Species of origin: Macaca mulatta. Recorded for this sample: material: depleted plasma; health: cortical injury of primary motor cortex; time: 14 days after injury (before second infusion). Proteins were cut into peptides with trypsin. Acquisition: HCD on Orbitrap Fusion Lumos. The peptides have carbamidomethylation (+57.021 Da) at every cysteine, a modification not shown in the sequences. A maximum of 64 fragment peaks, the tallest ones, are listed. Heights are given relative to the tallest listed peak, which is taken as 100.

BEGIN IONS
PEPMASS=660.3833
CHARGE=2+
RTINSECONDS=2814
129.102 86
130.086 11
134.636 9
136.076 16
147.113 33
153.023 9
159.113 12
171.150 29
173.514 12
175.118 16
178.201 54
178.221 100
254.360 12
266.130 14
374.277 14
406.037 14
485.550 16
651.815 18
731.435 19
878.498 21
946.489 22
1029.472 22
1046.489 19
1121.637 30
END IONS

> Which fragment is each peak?
y1+ 147.113
y3+ 374.277
y6+ 731.435
y7+ 878.498
b8+ 946.489
y1-H2O+ 129.102
y1-NH3+ 130.086
a2+ 171.150

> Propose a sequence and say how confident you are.
1) VVDKFLEDVKK - almost certain, 99%

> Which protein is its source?
Alpha-1-antitrypsin (SERPINA1, F6U0C8), residues 190 to 200; it is shared, with other genes numbering 1.

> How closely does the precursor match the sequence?
The error is +1.8 ppm relative to the theoretical m/z of 660.3821.